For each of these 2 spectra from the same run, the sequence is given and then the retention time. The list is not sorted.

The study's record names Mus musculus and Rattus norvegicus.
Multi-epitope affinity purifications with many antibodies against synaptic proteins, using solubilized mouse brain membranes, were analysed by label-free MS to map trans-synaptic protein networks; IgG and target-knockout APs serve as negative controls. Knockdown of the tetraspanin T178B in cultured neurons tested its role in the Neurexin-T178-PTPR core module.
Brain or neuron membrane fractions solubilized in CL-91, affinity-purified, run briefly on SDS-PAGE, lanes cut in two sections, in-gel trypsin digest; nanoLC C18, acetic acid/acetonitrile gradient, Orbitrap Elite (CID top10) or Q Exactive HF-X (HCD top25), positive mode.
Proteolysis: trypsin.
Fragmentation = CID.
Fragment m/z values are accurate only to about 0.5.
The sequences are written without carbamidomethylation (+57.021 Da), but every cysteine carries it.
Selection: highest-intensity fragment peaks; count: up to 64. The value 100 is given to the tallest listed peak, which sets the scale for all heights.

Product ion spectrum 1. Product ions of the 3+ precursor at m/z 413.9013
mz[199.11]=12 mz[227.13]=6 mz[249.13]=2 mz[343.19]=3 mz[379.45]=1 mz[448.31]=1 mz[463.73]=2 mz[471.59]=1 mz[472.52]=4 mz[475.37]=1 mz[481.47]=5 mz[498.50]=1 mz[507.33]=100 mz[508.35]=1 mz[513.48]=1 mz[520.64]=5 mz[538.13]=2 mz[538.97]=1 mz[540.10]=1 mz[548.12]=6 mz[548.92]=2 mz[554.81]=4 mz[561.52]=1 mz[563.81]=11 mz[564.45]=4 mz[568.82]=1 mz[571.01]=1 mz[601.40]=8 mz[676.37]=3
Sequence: LISLHS(fo)LCLR [strong]
Peak assignments:
mz[199.11]=12 [a2] mz[227.13]=6 [b2] mz[249.13]=2 [unknown] mz[343.19]=3 [unknown] mz[379.45]=1 [unknown] mz[448.31]=1 [unknown] mz[463.73]=2 [y7^2] mz[471.59]=1 [unknown] mz[472.52]=4 [unknown] mz[475.37]=1 [unknown] mz[481.47]=5 [unknown] mz[498.50]=1 [unknown] mz[507.33]=100 [y8^2] mz[508.35]=1 [unknown] mz[513.48]=1 [unknown] mz[520.64]=5 [unknown] mz[538.13]=2 [unknown] mz[538.97]=1 [unknown] mz[540.10]=1 [unknown] mz[548.12]=6 [unknown] mz[548.92]=2 [unknown] mz[554.81]=4 [y9-18^2] mz[561.52]=1 [unknown] mz[563.81]=11 [y9^2] mz[564.45]=4 [b5] mz[568.82]=1 [unknown] mz[571.01]=1 [unknown] mz[601.40]=8 [unknown] mz[676.37]=3 [y5]
Eluted at 57.0 min

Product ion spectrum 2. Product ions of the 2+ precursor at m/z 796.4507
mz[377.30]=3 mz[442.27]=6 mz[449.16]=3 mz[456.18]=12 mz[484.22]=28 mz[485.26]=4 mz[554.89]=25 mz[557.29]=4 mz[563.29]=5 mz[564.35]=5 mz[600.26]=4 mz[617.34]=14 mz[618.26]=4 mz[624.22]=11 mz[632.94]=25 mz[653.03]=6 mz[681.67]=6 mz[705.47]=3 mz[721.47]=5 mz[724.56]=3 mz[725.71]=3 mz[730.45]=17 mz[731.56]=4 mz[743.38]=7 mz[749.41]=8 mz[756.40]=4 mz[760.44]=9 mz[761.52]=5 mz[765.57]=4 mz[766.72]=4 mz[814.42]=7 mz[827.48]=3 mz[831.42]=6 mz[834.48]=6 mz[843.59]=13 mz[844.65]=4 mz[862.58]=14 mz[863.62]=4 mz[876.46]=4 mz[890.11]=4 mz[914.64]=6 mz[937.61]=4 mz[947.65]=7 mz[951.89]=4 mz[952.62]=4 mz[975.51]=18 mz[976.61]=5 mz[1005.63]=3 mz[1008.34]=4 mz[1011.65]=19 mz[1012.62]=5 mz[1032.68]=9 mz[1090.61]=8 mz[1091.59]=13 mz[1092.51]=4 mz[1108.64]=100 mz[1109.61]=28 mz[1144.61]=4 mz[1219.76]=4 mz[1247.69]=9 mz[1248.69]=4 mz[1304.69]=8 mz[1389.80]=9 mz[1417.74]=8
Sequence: (fo)-LGERPPALLGSQGLR [strong]
Peak assignments:
mz[377.30]=3 [unknown] mz[442.27]=6 [unknown] mz[449.16]=3 [unknown] mz[456.18]=12 [a4 or y4-17] mz[484.22]=28 [b4] mz[485.26]=4 [b4 isotope] mz[554.89]=25 [y11^2] mz[557.29]=4 [unknown] mz[563.29]=5 [b5-18] mz[564.35]=5 [unknown] mz[600.26]=4 [y6-17] mz[617.34]=14 [y6] mz[618.26]=4 [y6 isotope] mz[624.22]=11 [unknown] mz[632.94]=25 [y12^2] mz[653.03]=6 [unknown] mz[681.67]=6 [unknown] mz[705.47]=3 [unknown] mz[721.47]=5 [unknown] mz[724.56]=3 [unknown] mz[725.71]=3 [unknown] mz[730.45]=17 [y7] mz[731.56]=4 [y7 isotope] mz[743.38]=7 [unknown] mz[749.41]=8 [b7] mz[756.40]=4 [unknown] mz[760.44]=9 [unknown] mz[761.52]=5 [unknown] mz[765.57]=4 [unknown] mz[766.72]=4 [unknown] mz[814.42]=7 [unknown] mz[827.48]=3 [unknown] mz[831.42]=6 [unknown] mz[834.48]=6 [a8] mz[843.59]=13 [y8] mz[844.65]=4 [y8 isotope] mz[862.58]=14 [b8] mz[863.62]=4 [b8 isotope] mz[876.46]=4 [unknown] mz[890.11]=4 [unknown] mz[914.64]=6 [y9] mz[937.61]=4 [unknown] mz[947.65]=7 [unknown] mz[951.89]=4 [unknown] mz[952.62]=4 [unknown] mz[975.51]=18 [b9] mz[976.61]=5 [b9 isotope] mz[1005.63]=3 [unknown] mz[1008.34]=4 [unknown] mz[1011.65]=19 [y10] mz[1012.62]=5 [y10 isotope] mz[1032.68]=9 [b10] mz[1090.61]=8 [y11-18] mz[1091.59]=13 [y11-17 or a11] mz[1092.51]=4 [unknown] mz[1108.64]=100 [y11] mz[1109.61]=28 [y11 isotope] mz[1144.61]=4 [unknown] mz[1219.76]=4 [unknown] mz[1247.69]=9 [b12] mz[1248.69]=4 [b12 isotope] mz[1304.69]=8 [b13] mz[1389.80]=9 [a14] mz[1417.74]=8 [b14]
Eluted at 58.9 min